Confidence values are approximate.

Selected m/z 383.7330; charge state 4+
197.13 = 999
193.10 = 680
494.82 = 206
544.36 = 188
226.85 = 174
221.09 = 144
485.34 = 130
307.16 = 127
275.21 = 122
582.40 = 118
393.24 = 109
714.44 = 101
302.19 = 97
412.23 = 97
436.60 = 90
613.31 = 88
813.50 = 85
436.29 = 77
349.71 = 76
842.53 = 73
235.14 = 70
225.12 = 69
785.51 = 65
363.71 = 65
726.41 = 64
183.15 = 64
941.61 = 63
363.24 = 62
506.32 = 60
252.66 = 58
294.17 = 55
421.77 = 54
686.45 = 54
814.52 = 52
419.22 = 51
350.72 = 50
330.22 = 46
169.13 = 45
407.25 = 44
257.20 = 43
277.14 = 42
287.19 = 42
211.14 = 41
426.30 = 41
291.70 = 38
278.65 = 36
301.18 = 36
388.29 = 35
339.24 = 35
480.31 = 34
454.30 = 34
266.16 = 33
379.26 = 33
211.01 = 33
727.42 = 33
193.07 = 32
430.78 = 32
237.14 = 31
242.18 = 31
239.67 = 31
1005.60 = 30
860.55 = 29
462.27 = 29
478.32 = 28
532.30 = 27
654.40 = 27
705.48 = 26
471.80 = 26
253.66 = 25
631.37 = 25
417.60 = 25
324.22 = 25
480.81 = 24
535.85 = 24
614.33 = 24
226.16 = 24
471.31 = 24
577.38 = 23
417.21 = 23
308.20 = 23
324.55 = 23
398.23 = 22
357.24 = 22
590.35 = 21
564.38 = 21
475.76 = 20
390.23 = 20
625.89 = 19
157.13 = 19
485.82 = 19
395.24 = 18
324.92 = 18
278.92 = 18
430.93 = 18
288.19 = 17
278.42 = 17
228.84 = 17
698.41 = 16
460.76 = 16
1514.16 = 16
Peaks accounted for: 275.21 y2 +KK | 388.29 y3 +L | 485.34 y4 +P | 582.40 y5 +P | 291.70 y5 2+ | 426.30 y7 2+ +RL | 494.82 y8 2+ +H | 330.22 y8 3+ | 544.36 y9 2+ +V | 363.24 y9 3+ | 625.89 y10 2+ +Y | 417.60 y10 3+ | 654.40 y11 2+ +G | 436.60 y11 3+ | 225.12 b2 +(pyro)-QI | 419.22 b7 2+ | 475.76 b8 2+ +L | 257.20 y2-H2O | 535.85 y9-NH3 2+ | 197.13 a2 | 308.20 LPP internal | 339.24 PLK internal | 393.24 VHR internal | 407.25 HRL internal | 436.29 PPLK internal | 506.32 VHRL internal
Possible sequences:
#1 (pyro)-QIGYVHRLPPLKK, 99%
Mass error: -0.4 ppm; Intensity explained: 42%; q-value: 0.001; Protein match: Histidine-rich glycoprotein (hrg, A0A915VF08); Taxon: Equus caballus; Measured neutral mass: 1530.903 Da

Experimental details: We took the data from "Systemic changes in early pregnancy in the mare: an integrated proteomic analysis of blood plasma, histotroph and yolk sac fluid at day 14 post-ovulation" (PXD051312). Species sampled: Equus caballus. Conditions of this sample: health: non-pregnant; time: day 14 post-ovulation. The digesting enzyme was trypsin. The technique used to fragment the peptides was HCD.